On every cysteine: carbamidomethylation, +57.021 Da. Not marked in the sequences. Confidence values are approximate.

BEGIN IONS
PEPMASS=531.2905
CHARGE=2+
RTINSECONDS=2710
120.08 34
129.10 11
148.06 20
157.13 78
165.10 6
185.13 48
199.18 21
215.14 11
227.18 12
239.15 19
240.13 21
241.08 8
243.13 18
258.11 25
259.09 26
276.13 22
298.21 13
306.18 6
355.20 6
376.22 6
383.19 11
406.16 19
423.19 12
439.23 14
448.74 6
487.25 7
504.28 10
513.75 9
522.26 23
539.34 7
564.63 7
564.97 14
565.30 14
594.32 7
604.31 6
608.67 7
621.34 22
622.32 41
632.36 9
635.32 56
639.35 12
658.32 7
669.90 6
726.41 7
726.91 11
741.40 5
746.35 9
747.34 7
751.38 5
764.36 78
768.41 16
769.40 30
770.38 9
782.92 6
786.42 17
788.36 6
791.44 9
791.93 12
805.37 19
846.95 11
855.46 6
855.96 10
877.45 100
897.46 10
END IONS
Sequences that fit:
1. ALLEMQQTK - 99%
Elemental formula: C45H80N12O15S
Monoisotopic mass: 1060.5587 Da
Explained intensity: 40%
Bond coverage: 5 of 8
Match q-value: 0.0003
Residues whose order the peaks leave open: A1-L2, Q7-K9
Fragment assignments: y3 at 376.22, y4 at 504.28, y5 at 635.32, y6 at 764.36, y7 at 877.45, y7 2+ at 439.23, b2 at 185.13, b3 at 298.21, y1-H2O at 129.10, y4-NH3 at 487.25, y6-H2O at 746.35, y6-NH3 at 747.34, b8-H2O at 897.46, a2 at 157.13

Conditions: Proteins were digested with trypsin. Spectra were recorded on Orbitrap Fusion Lumos using HCD fragmentation.